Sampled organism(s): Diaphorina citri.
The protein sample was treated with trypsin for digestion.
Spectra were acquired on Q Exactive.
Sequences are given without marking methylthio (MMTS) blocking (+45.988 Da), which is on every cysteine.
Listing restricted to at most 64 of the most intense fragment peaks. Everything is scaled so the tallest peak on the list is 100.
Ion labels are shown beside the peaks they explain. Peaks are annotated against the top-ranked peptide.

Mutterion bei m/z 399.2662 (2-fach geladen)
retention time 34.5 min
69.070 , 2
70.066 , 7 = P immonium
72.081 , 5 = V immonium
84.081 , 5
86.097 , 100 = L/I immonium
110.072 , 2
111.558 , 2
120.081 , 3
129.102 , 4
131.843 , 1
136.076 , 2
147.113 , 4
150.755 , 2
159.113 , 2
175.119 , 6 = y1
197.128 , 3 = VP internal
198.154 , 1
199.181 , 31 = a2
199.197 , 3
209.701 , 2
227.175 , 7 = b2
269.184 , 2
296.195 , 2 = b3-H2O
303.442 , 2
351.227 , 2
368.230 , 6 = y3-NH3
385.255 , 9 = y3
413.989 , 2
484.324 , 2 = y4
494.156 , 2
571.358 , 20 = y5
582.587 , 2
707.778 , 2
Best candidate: ILSVPLR (confidence 90%)
PTMs: none
Elemental formula: C37H68N10O9
Matched intensity: 81%
Backbone bonds with an ion: 4 of 6
Precursor neutral mass: 796.518 Da
Residues the ladder does not order: P5-L6